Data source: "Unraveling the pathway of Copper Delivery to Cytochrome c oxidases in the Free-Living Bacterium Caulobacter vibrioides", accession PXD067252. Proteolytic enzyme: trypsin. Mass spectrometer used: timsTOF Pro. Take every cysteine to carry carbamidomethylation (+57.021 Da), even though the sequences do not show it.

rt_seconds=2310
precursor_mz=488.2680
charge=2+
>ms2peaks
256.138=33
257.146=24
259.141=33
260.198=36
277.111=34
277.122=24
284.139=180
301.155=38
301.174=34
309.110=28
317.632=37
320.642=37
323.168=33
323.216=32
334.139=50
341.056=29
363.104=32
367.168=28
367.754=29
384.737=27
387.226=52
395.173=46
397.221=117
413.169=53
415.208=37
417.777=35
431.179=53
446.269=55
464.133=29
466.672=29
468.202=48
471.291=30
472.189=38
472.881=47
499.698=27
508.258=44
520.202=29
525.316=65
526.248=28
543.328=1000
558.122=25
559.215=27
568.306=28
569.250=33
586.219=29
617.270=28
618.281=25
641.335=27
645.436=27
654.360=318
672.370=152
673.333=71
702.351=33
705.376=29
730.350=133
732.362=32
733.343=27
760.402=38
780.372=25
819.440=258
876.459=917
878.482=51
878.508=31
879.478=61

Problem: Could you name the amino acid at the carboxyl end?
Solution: K, lysine.

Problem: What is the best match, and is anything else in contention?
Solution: VGFEPWLK
Match confidence: confident, 99%

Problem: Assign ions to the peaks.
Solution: 260.198 y2, 284.139 int(PW), 334.139 int(GFE), 397.221 int(PWL), 525.316 y4-H2O, 543.328 y4, 654.360 y5-H2O, 672.370 y5, 819.440 y6, 876.459 y7